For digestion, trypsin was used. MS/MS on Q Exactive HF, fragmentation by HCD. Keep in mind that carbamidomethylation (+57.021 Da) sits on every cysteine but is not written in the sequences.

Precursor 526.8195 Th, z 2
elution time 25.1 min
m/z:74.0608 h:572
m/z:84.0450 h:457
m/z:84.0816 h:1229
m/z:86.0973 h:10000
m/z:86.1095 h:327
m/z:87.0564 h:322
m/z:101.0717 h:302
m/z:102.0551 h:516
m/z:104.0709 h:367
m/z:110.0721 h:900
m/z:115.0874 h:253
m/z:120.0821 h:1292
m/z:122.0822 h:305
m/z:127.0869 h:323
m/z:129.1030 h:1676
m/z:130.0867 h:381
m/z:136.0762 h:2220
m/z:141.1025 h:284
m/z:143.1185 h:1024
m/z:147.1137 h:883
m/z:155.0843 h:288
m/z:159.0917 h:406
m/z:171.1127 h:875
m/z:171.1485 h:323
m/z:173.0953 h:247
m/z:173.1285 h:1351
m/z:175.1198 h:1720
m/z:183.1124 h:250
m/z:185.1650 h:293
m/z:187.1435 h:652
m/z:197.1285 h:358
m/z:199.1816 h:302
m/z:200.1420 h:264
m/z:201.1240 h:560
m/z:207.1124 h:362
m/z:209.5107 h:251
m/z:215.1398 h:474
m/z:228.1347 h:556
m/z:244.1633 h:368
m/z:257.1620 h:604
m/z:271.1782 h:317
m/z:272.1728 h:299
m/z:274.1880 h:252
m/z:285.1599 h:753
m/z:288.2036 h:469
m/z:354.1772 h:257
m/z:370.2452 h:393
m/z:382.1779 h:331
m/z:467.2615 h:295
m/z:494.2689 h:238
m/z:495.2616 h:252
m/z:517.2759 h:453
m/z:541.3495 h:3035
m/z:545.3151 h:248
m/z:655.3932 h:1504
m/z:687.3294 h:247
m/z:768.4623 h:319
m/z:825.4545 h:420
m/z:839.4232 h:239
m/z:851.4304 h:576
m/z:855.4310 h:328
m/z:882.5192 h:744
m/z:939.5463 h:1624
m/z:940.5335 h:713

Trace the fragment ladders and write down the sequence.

The precursor's neutral mass is 1051.624 Da, given m/z 526.8195 and charge 2+.

y series, read from the C-terminus, beginning at water plus a proton (19.018):
y1 175.1198: +156.1020 = R
y2 274.1880: +99.0682 = V
y 541.3495: +267.1615 = residues left unassigned
y 655.3932: +114.0437 = N
y 768.4623: +113.0691 = L/I
y 882.5192: +114.0569 = possibly N, or G + G
y 939.5463: +57.0271 = G
What remains between the final y ion and the whole peptide (MH+)? 113.09 = L/I

The b ions, taken from the N-terminus, build up from a proton (1.007):
b2 171.1127: +170.1054 = maybe A + V, or G + L/I; order not shown
b3 228.1347: +57.0220 = G
b4 285.1599: +57.0252 = G

Sequence with mass gaps: LGGGLN<gap 267.1615>VR. L = Leu or Ile.

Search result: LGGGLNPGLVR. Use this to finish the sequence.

267.1615: PGL, 267.158 by calculation
The peptide's calculated mass is 1051.614 Da.

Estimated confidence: 0.99
Fragment matches: 175.1198 -> y1 | 274.1880 -> y2 | 541.3495 -> y5 | 271.1782 -> y5^2+ | 655.3932 -> y6 | 768.4623 -> y7 | 882.5192 -> y9 | 939.5463 -> y10 | 171.1127 -> b2 | 228.1347 -> b3 | 285.1599 -> b4 | 257.1620 -> y2-17 | 370.2452 -> y3-17 | 494.2689 -> b6-18 | 495.2616 -> b6-17 | 143.1185 -> a2 | 200.1420 -> a3 | 86.0973 -> Imm-L/I | 87.0564 -> Imm-N